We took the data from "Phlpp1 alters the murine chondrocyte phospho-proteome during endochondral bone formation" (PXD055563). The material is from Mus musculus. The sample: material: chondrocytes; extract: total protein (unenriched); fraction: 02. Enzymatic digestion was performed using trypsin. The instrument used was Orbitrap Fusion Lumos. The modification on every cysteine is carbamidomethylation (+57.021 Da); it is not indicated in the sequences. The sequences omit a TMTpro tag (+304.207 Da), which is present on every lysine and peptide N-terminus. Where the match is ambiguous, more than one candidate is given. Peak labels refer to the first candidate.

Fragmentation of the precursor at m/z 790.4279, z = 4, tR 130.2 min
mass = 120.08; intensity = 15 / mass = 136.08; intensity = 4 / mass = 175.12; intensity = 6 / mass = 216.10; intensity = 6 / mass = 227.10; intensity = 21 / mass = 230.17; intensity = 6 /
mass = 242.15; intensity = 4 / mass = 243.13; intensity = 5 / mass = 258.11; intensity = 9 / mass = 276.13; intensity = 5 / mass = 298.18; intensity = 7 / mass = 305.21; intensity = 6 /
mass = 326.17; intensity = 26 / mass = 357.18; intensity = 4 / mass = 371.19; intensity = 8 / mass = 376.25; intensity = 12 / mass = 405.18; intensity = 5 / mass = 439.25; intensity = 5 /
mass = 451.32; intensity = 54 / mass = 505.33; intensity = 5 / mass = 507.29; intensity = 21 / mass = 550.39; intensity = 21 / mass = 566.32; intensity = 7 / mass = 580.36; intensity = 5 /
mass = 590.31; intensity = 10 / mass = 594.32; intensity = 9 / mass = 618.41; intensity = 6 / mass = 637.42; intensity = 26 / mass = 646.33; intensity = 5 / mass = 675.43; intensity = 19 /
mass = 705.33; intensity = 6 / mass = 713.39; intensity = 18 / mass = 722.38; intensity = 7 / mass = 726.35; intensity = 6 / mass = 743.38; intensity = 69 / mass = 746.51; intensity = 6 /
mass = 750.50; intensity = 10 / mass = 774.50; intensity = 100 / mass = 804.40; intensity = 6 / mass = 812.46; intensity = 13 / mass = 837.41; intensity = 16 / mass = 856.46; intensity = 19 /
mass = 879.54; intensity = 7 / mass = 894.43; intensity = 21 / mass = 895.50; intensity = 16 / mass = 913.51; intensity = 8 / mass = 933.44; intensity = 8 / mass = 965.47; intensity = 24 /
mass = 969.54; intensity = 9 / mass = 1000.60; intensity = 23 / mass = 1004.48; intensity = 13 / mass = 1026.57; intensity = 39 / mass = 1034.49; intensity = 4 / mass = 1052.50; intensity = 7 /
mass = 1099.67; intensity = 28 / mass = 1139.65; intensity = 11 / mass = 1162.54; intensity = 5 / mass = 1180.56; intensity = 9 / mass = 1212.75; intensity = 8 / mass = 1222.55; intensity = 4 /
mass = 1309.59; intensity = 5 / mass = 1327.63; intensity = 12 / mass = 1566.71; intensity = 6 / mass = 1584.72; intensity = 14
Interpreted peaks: imm(F) (120.08) | int(GAS) (216.10) | intact tag (305.21) | int(QEV) (357.18) | int(LQE) (371.19) | b1+ (376.25) | int(FQE) (405.18) | y1+ (451.32) | b2+ (507.29) | y2+ (550.39) | a3+ (566.32) | b3+ (594.32) | y3+ (637.42) | b4+ (722.38) | y4+ (750.50) | b5+ (837.41) | y5+ (879.54) | b6+ (894.43) | b7+ (965.47) | b8-H2O+ (1034.49) | b8+ (1052.50) | b9-H2O+ (1162.54) | b9+ (1180.56) | b10+ (1327.63) | b12-H2O+ (1566.71) | b12+ (1584.72)
Leading candidate: AMSQDGASQFQEVILQELELSVK (firm, 99%)
Precursor error: -0.0 ppm; Share of listed intensity explained: 37%; Bond coverage: 16 of 22; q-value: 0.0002; Source protein: UTP--glucose-1-phosphate uridylyltransferase (Ugp2, Q91ZJ5); Location: 11-33; Taxon: Mus musculus